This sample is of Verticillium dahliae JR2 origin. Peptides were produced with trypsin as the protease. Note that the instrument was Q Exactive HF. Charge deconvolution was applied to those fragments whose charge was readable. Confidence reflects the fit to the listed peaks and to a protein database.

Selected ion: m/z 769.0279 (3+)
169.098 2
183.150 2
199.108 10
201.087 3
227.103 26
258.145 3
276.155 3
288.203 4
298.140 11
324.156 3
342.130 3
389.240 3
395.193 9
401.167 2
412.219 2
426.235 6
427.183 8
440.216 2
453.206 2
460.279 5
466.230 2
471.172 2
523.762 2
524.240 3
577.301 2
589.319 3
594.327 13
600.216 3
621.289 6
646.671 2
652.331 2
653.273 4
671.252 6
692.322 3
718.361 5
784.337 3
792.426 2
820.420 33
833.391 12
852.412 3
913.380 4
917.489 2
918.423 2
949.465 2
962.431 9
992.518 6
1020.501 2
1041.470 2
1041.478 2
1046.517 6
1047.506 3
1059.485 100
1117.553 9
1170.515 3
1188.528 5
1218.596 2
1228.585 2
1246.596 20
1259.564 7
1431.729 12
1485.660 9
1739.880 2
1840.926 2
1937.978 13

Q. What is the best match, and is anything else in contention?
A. KAPEPAPEPEAEPEDEEALEK (confidence 0.99)

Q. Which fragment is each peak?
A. 276.155 y2+; 389.240 y3+; 460.279 y4+; 589.319 y5+; 718.361 y6+; 833.391 y7+; 962.431 y8+; 1059.485 y9+; 1188.528 y10+; 1259.564 y11+; 1485.660 y13+; 426.235 b4+; 594.327 b6+; 820.420 b8+; 1046.517 b10+; 523.762 b10++; 1117.553 b11+; 1246.596 b12+; 258.145 y2-H2O+; 1041.470 y9-H2O+; 1170.515 y10-H2O+; 577.301 b6-NH3+; 1228.585 b12-H2O+; 792.426 a8+; 1218.596 a12+; 169.098 internal AP; 199.108 internal PE-CO; 201.087 internal EA; 227.103 internal PE; 298.140 internal APE; 324.156 internal PEP; 342.130 internal PED; 395.193 internal APEP; 427.183 internal EPEA; 471.172 internal EPED; 600.216 internal PEDEE; 621.289 internal PEPAPE; 671.252 internal PEDEEA